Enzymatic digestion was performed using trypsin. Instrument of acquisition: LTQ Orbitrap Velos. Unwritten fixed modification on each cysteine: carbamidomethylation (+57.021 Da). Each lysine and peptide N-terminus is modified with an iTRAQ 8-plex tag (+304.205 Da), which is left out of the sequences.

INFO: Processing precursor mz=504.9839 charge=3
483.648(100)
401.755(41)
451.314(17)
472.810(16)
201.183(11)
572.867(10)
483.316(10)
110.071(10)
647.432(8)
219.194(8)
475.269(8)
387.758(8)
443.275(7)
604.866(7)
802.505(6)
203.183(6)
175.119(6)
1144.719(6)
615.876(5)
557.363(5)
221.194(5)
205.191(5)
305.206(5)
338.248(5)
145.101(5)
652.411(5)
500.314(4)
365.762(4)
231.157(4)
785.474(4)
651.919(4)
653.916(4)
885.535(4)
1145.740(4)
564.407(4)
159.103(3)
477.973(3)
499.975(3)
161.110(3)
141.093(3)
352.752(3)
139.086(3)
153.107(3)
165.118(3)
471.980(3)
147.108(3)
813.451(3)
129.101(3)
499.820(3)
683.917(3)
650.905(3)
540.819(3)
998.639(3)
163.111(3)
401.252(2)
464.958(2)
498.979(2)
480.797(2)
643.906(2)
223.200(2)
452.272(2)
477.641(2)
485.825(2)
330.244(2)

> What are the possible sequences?
RILDM[Oxidation]IK [fairly high]

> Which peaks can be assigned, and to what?
* 231.157 = b1++
* 401.755 = b4++
* 451.314 = y1
* 475.269 = b5++
* 483.648 = prec-CH4SO+++
* 498.979 = prec-H2O+++
* 557.363 = b2-NH3
* 564.407 = y2
* 647.432 = y3-CH4SO
* 785.474 = b4-NH3
* 802.505 = b4
* 885.535 = b5-CH4SO

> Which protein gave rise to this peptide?
60S ribosomal protein L36 (PHATRDRAFT_18859, B7FTL3), residues 55 to 61.